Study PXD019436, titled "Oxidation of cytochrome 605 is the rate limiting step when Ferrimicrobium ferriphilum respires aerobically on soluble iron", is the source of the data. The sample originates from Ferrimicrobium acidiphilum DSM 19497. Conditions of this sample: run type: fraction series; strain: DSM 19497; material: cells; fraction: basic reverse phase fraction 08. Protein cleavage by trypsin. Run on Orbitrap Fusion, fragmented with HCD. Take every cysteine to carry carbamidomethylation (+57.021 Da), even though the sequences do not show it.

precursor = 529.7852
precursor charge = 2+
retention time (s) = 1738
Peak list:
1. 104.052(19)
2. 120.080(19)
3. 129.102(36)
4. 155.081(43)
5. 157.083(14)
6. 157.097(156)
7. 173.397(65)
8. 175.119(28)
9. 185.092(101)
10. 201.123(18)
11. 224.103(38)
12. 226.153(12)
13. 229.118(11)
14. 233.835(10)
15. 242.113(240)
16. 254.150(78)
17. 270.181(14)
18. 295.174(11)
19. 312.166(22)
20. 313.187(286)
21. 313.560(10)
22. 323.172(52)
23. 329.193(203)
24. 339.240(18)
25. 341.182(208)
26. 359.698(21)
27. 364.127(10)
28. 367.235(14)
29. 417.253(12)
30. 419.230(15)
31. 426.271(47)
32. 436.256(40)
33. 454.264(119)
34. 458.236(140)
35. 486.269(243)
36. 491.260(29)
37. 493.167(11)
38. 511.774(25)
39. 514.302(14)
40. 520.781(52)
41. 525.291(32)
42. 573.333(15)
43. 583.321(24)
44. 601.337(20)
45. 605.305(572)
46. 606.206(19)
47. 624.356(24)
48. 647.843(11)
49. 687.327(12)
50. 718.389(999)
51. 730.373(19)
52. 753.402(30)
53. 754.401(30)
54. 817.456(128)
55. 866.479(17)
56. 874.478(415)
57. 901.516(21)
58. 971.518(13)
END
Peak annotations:
175.12: y(1) +R
329.19: y(3) +PG
458.24: y(4) +Q(deam)
605.31: y(5) +F
718.39: y(6) +L
359.70: y(6)^2
817.46: y(7) +V
874.48: y(8) +G
486.27: y(9)^2 +P
185.09: b(2) +SP
242.11: b(3) +G
341.18: b(4) +V
454.26: b(5) +L
601.34: b(6) +F
730.37: b(7) +Q(deam)
312.17: y(3)-NH3
224.10: b(3)-H2O
323.17: b(4)-H2O
436.26: b(5)-H2O
583.32: b(6)-H2O
157.10: a(2)
313.19: a(4)
426.27: a(5)
520.78: prec-H2O^2
155.08: internal PG
254.15: internal PGV
270.18: internal GVL
367.24: internal PGVL
417.25: internal GVLF
514.30: internal PGVLF
120.08: F immonium
Potential peptides:
#1 SPGVLFQ(deam)PGR | 99%
Elemental formula: C48H75N13O14
Bond coverage: 8 of 9
Source protein: DNA-directed RNA polymerase subunit beta (rpoB, A0A0D8FWV3)
Neutral mass: 1057.556 Da